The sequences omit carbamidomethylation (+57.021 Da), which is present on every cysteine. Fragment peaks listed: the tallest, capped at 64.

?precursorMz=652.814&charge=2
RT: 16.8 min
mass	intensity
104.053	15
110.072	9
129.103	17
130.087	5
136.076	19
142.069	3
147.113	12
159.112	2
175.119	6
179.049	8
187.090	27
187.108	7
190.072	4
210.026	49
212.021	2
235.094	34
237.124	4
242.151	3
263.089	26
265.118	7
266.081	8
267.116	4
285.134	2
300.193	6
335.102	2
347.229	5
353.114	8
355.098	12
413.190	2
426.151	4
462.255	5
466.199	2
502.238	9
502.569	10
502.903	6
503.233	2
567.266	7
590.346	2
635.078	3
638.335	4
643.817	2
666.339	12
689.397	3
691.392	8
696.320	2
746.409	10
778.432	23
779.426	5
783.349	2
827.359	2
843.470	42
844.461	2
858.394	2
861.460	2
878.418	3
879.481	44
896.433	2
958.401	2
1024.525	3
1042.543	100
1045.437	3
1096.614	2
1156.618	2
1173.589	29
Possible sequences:
  MMYTSTKDSIK (confidence 99%)
Mods: none
Elemental formula: C55H93N13O19S2
Cleavages seen: 9 of 10
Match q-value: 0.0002
Precursor neutral mass: 1303.613 Da
Order taken from the database: S5-T6
Assigned peaks: 104.053 imm(M) | 129.103 y1-H2O | 130.087 y1-NH3 | 136.076 imm(Y) | 147.113 y1 | 235.094 a2 | 237.124 int YT-CO | 263.089 b2 | 265.118 int YT | 347.229 y3 | 413.190 b7-H2O 2+ | 426.151 b3 | 462.255 y4 | 590.346 y5 | 778.432 y7 | 879.481 y8 | 958.401 b8 | 1024.525 y9-H2O | 1042.543 y9 | 1045.437 b9 | 1173.589 y10

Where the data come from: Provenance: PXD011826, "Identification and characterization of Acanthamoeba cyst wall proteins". Organism: Acanthamoeba castellanii str. Neff. Conditions of this sample: strain: Neff; material: purified mature cyst walls. Digestion: trypsin.